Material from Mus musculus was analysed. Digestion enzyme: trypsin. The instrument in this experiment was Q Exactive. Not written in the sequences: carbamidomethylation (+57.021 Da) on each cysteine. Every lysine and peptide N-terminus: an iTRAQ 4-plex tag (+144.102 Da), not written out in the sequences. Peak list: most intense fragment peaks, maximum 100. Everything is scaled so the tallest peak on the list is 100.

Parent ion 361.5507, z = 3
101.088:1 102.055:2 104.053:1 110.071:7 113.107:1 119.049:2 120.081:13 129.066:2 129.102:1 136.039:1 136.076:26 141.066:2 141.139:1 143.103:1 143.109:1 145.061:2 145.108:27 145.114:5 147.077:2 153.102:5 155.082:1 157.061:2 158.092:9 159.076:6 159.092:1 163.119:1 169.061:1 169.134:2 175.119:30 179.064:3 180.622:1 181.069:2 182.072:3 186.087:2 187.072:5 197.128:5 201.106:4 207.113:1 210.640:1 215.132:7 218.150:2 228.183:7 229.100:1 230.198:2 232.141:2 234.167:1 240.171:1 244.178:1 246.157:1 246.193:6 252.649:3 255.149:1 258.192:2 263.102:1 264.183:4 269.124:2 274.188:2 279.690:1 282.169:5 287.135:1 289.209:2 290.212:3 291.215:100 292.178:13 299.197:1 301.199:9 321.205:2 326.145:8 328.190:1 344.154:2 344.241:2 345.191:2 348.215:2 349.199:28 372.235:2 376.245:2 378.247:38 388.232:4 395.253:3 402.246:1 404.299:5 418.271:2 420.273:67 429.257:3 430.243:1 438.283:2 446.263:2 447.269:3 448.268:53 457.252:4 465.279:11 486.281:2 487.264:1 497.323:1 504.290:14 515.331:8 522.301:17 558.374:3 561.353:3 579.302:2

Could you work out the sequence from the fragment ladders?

Precursor at m/z 361.5507 and 3+, hence neutral mass 1081.630 Da.

y series read C-terminus first; origin at water plus a proton (19.018):
y1 291.215: +272.197 = K(+144.10)
y2 378.247: +87.032 = S
y3 465.279: +87.032 = S
y4 522.301: +57.022 = G
The gap from the last y ion to the whole peptide (MH+) is 560.34, which corresponds to an unresolved gap

Starting from a proton (1.007), the b series reads from the N-terminus:
b1 292.178: +291.171 = F with the terminal +144.10
b2 349.199: +57.021 = G
b3 448.268: +99.069 = V
b4 561.353: +113.085 = L/I

Matched peptide: FGVLGSSK. Calculated mass: 1081.638 Da. The steps do not tell L from I, so the letters chosen there are not shown by the ladders.

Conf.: 0.90
Peak annotations:
- imm(F), 120.081
- int GS, 145.061
- whole tag, 145.108
- y2-H2O²⁺, 180.622
- y4-H2O²⁺, 252.649
- a1, 264.183
- y1-NH3, 274.188
- y1, 291.215
- b1, 292.178
- a2, 321.205
- b2, 349.199
- y2, 378.247
- a3, 420.273
- y3-H2O, 447.269
- b3, 448.268
- y3, 465.279
- y4-H2O, 504.290
- y4, 522.301
- b4, 561.353